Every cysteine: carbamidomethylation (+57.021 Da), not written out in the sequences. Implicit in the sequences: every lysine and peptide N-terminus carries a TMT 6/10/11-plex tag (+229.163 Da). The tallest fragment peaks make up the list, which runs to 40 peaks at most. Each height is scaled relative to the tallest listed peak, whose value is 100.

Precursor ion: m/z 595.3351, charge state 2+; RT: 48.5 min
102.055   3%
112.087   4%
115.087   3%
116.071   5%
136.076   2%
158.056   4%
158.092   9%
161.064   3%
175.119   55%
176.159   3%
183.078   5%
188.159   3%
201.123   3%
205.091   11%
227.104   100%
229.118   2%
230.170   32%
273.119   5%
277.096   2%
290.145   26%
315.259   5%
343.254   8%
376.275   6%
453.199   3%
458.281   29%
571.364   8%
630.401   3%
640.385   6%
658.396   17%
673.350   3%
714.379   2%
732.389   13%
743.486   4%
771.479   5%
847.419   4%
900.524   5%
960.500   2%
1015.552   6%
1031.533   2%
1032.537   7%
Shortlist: {"LDLSLEDR": "secure, 99%"}
Modifications: only the fixed ones | Molecular formula: C48[13C]4H89N12[15N]O18 | Calculated mass: 1188.6553 Da | Precursor error: +0.3 ppm | Share of listed intensity explained: 61% | Bonds covered: 7 of 7 | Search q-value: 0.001 | Protein match: DNA repair protein XRCC1 (Xrcc1, Q60596) | Protein positions: 250-257 | Taxon: Mus musculus | Neutral mass: 1188.656 Da
Peak labels:
ion	m/z
immonium E	102.055
immonium R-NH3	112.087
y1-NH3	158.092
y1	175.119
int LS	201.123
int DL	229.118
intact tag	230.170
y2-NH3	273.119
y2	290.145
a1	315.259
b1	343.254
b2	458.281
b3	571.364
a4	630.401
b4-H2O	640.385
b4	658.396
y6-H2O	714.379
y6	732.389
a5	743.486
b5	771.479
y7	847.419
b6	900.524
b7	1015.552

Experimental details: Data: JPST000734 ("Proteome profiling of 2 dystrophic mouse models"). Taxon: Mus musculus. Conditions of this sample: strain: C57BL/6 background; material: tibialis anterior muscle; health: mixed: healthy and Duchenne muscular dystrophy models; time: 16 weeks of age; multiplexed genotypes: wild type, mdx, mdx52 (3 mice each); fraction: IEF fraction 13. Peptides were produced with trypsin as the protease. The instrument was Q Exactive, and the fragmentation method was HCD.